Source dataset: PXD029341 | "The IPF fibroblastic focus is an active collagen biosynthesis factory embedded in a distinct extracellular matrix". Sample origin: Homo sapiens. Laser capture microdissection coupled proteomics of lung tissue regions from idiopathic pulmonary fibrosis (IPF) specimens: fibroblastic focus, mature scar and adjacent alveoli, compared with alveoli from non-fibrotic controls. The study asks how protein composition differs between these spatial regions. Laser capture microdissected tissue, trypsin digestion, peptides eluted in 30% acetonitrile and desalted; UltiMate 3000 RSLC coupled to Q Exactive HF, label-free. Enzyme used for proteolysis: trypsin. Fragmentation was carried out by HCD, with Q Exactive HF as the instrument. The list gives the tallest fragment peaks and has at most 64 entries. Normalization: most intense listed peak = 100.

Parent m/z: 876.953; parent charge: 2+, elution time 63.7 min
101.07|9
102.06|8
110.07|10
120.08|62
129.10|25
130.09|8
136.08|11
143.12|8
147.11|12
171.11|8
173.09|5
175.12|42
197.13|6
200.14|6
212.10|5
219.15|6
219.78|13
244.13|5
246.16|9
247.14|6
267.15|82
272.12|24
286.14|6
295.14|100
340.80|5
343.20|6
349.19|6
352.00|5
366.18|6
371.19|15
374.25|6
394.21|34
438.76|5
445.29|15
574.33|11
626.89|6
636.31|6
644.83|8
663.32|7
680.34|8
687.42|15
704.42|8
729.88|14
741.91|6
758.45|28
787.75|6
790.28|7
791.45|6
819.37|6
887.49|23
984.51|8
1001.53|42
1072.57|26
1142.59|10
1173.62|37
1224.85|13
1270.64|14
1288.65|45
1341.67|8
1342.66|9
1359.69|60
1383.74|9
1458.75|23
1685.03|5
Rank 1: FFVADTANEALEAAKR (99%)
Modified residues: none
Molecular formula: C78H121N21O25
Calculated mass: 1751.8842 Da
Matched intensity: 77%
Bonds covered: 13 of 15
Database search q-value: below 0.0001
Stretches of unproven order: A14-K15
Annotation: b2 (295.14); a2 (267.15); imm F (120.08); y13 (1359.69); y12 (1288.65); y1 (175.12); y9 (1001.53); y11 (1173.62); b3 (394.21); y7 (758.45); y10 (1072.57); int. EAA (272.12); y8 (887.49); y14 (1458.75); y6 (687.42); y4 (445.29); y14^2 (729.88); y12-H2O (1270.64); y5 (574.33); y13-NH3 (1342.66); y12^2 (644.83); y13-H2O (1341.67); int. VA-CO (143.12); y9-NH3 (984.51); imm E (102.06); int. VA (171.11); y13^2 (680.34); b6-H2O (663.32); int. FV-CO (219.15); y3 (374.25); y12-NH3^2 (636.31); int. FV (247.14); int. VAD (286.14); int. AK (200.14); int. TA (173.09)